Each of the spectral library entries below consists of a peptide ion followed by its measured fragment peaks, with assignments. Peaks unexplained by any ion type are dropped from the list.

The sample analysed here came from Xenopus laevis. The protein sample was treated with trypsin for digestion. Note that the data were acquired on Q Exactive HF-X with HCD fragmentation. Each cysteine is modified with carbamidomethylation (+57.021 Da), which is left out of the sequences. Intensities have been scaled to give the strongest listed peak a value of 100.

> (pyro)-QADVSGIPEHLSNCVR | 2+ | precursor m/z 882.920
133.043 7 C(cam) immonium
369.177 28 a4
397.173 35 b4
466.195 7 b5-H2O
484.203 10 b5
523.215 21 b6-H2O
541.226 13 b6
556.270 35 y9(2+)
635.290 21 y5
734.368 54 y13(2+)
748.376 10 y6
885.435 15 y7
1014.474 7 y8
1111.532 100 y9
1281.639 6 y11
Estimated probability: 0.99

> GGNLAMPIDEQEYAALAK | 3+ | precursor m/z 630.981
101.071 23 Q immonium
102.055 52 E immonium
115.051 26 b2
129.102 86 y1-H2O
130.086 38 y1-NH3
136.076 55 Y immonium
147.113 80 y1
200.140 22 y2-H2O
201.123 27 y2-NH3
218.150 72 y2
229.093 100 b3
314.184 28 a4
326.171 53 int(PID)
331.234 26 y3
342.177 41 b4
385.219 31 a5
396.187 54 b5-NH3
402.271 58 y4
413.214 23 b5
455.213 23 int(PIDE)
473.308 44 y5
527.226 30 b6-NH3
636.371 62 y6
665.338 25 y12-H2O(2+)
674.345 93 y12(2+)
712.316 28 int(PIDEQE)
765.415 56 y7
876.442 47 y8-NH3
1137.541 95 y10
Estimated probability: 0.99

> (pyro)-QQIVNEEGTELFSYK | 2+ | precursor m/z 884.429
102.056 6 E immonium
120.081 8 F immonium
129.103 16 y1-H2O
130.087 10 y1-NH3
136.076 7 Y immonium
147.113 19 y1
185.166 15 int(IV-CO)
212.103 4 a2
213.161 5 int(IV)
214.119 8 int(VN)
226.083 5 int(NE-H2O)
240.099 52 b2
244.094 13 int(NE)
310.177 14 y2
325.188 53 a3
343.162 8 int(VNE)
353.183 100 b3
373.136 7 int(NEE)
397.209 32 y3
424.257 11 a4
452.252 15 b4
544.278 26 y4
566.295 5 b5
657.362 16 y5
695.336 17 b6
786.408 9 y6
944.474 28 y8
1055.511 4 y9-H2O
1073.519 20 y9
1202.564 20 y10
1299.583 11 y11-NH3
1316.604 33 y11
1415.672 7 y12
Estimated probability: 0.99

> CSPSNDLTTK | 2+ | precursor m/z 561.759
129.102 15 y1-H2O
130.086 8 y1-NH3
133.043 24 a1
147.113 14 y1
157.097 7 int(SP-CO)
185.092 8 int(SP)
220.075 86 a2
230.059 7 b2-H2O
230.150 4 y2-H2O
248.070 34 b2
248.160 14 y2
349.207 15 y3
414.161 18 int(PSND)
438.226 46 y8(2+)
462.292 13 y4
527.245 14 int(PSNDL)
577.318 5 y5
628.293 5 int(PSNDLT)
691.361 14 y6
760.380 3 y7-H2O
778.391 32 y7
857.435 10 y8-H2O
875.445 100 y8
962.479 9 y9
Estimated probability: 0.99

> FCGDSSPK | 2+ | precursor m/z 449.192
120.081 100 F immonium
129.102 12 y1-H2O
133.043 4 C(cam) immonium
147.113 6 y1
226.155 6 y2-H2O
244.166 34 y2
280.112 3 a2
308.107 5 b2
331.196 4 y3
333.085 4 int(CGD)
375.656 5 y7(2+)
418.229 12 y4
533.256 3 y5
572.265 3 y6-H2O
590.278 36 y6
750.308 30 y7
Estimated probability: 0.99

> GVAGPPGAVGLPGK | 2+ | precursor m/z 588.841
129.102 100 a2
147.113 27 y1
157.097 62 b2
204.134 27 y2
228.133 21 b3
301.187 70 y3
398.238 21 y9(2+)
446.766 88 y10(2+)
795.470 69 y9
892.522 37 y10
949.540 20 y11
Estimated probability: 0.99